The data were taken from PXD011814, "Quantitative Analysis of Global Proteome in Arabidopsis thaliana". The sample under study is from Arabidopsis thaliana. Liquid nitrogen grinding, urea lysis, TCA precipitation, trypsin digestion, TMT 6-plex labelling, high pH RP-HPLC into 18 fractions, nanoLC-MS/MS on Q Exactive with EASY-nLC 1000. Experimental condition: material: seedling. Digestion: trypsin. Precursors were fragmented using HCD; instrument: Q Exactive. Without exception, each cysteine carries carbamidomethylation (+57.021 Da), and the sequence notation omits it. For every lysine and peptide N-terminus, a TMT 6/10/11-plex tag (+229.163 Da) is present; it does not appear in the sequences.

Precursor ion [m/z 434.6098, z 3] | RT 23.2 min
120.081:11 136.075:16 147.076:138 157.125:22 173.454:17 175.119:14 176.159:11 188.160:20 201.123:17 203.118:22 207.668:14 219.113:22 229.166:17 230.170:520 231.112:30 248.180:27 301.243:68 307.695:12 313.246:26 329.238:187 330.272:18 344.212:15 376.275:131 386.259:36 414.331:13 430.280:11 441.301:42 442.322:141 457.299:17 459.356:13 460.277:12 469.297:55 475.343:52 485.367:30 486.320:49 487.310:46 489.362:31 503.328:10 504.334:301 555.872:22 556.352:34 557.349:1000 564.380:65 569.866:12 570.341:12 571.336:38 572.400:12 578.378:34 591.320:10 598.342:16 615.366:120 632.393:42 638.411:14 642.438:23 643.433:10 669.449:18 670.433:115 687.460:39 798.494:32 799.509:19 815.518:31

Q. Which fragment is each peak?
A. 147.08 (y1), 230.17 (intact tag), 301.24 (a1), 329.24 (b1), 414.33 (a2), 442.32 (b2), 486.32 (y2-H2O), 487.31 (y2-NH3), 504.33 (y2), 557.35 (b3), 569.87 (b6-NH3^2), 578.38 (b6^2), 615.37 (y3-NH3), 632.39 (y3), 642.44 (a4), 670.43 (b4), 798.49 (b5)

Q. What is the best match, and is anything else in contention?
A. VIDLQKQ
Estimated confidence: 98%